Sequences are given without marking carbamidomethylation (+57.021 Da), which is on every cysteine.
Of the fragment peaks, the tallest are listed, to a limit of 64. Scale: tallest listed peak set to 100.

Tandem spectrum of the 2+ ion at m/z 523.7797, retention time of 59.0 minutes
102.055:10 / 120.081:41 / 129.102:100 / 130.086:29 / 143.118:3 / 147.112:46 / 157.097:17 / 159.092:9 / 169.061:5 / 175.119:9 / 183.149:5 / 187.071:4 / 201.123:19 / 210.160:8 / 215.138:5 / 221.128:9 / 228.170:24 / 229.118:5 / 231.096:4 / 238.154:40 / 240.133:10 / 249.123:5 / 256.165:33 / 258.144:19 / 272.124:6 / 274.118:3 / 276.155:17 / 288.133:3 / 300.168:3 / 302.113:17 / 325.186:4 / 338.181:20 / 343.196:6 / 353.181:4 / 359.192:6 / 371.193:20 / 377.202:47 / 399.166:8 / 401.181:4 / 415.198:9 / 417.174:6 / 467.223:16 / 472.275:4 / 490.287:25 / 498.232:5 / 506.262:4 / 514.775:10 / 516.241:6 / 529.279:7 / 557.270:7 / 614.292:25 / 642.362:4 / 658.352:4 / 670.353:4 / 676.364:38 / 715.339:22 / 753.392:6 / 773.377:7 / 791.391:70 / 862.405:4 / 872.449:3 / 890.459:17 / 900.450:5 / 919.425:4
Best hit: [Formyl]-KVDWLTEK
Conf.: 0.90
Not ruled out: n/a
PTMs: formylation on the N-terminus
Elemental formula: C48H75N11O15
Precursor mass error: +0.4 ppm
Share of listed intensity explained: 73%
Bonds covered: 7 of 7
Precursor neutral mass: 1045.545 Da
Residues the ladder does not order: none
Annotated peaks: y1 at 147.11, y2 at 276.16, y3 at 377.20, y4 at 490.29, y5 at 676.36, y6 at 791.39, y7 at 890.46, b1 at 157.10, b2 at 256.17, b3 at 371.19, b4 at 557.27, b5 at 670.35, b7 at 900.45, y1-NH3 at 130.09, y2-H2O at 258.14, y3-H2O at 359.19, y4-H2O at 472.28, y5-H2O at 658.35, y6-H2O at 773.38, y7-H2O at 872.45, b2-H2O at 238.15, b3-H2O at 353.18, b6-H2O at 753.39, a1 at 129.10, a2 at 228.17, a3 at 343.20, a4 at 529.28, a5 at 642.36, prec-H2O++ at 514.78, int(LT) at 215.14, int(TE) at 231.10, int(DW-CO) at 274.12, int(WL) at 300.17, int(DW) at 302.11, int(VDW) at 401.18, int(DWL) at 415.20, int(DWLT) at 516.24, E immonium at 102.06, W immonium at 159.09

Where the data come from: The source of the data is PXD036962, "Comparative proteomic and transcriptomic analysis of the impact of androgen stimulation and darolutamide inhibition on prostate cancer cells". Source species: Homo sapiens. The sample: strain: VCaP; material: prostate cancer cell line. Proteolysis was carried out with trypsin. Run on Q Exactive Plus, fragmented with HCD.